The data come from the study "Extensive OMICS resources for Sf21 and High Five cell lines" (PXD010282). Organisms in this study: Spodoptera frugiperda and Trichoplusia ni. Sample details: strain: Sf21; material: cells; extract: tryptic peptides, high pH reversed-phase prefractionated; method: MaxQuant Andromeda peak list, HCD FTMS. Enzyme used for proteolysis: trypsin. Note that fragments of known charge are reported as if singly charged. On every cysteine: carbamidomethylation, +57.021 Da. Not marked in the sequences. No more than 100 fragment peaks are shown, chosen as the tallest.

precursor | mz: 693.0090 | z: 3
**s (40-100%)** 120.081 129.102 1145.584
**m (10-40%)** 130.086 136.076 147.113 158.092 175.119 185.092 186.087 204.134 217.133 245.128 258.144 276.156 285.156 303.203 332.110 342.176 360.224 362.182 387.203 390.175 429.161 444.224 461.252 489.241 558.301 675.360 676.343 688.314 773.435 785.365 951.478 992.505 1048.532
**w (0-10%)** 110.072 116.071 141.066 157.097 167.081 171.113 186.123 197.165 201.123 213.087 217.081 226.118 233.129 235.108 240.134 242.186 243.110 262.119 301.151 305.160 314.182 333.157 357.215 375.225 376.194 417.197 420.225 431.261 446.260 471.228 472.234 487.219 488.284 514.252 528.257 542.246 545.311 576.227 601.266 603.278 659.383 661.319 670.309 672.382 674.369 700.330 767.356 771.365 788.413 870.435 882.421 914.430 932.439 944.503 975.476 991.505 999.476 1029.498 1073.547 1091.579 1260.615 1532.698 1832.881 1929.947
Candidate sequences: {"FPSEDIKDPPYENVAVEK": "99%"}
Modifications: none
Formula: C94H141N21O32
Precursor error: +0.0 ppm
Intensity explained: 48%
Backbone bonds with an ion: 14 of 17
Peak identities: 120.081 imm(F), 129.102 y1-H2O, 130.086 y1-NH3, 136.076 imm(Y), 147.113 y1, 217.133 a2, 245.128 b2, 258.144 y2-H2O, 276.156 y2, 285.156 NVA internal, 332.110 SED internal, 357.215 y3-H2O, 375.225 y3, 429.161 PSED internal, 446.260 y4, 487.219 PPYE internal, 542.246 PSEDI internal, 576.227 b5, 601.266 PPYEN internal, 603.278 PYENV internal, 659.383 y6, 700.330 PPYENV internal, 788.413 y7, 914.430 b8-H2O, 932.439 b8, 951.478 y8, 1029.498 b9, 1048.532 y9, 1145.584 y10, 1260.615 y11, 1532.698 b13, 1832.881 y16, 1929.947 y17